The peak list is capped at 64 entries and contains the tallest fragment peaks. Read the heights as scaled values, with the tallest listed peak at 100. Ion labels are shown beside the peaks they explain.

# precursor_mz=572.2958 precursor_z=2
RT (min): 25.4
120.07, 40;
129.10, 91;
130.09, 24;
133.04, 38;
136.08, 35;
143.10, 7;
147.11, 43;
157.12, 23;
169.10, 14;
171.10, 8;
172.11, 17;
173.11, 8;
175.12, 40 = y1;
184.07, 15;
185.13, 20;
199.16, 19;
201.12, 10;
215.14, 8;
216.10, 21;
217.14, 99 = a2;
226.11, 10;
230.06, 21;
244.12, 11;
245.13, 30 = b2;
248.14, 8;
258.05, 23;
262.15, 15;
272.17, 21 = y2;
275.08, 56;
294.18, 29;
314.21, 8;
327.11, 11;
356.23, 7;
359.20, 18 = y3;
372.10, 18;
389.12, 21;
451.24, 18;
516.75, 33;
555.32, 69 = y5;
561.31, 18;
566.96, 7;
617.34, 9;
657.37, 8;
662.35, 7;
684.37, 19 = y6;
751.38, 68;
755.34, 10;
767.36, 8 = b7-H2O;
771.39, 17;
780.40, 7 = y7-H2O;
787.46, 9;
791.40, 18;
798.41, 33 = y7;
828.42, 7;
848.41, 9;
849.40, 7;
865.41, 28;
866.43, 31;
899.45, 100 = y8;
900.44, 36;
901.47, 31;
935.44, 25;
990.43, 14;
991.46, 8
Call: MITNEPVSPR
Assignment confidence: very strong, 99%

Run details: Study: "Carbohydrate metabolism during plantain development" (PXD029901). Derived from Musa AAB Group. Experimental condition: material: fruit pulp; extract: phenol extraction, ammonium acetate precipitation, tryptic digest. Proteins were subjected to digestion with trypsin. The spectra were recorded on Q Exactive.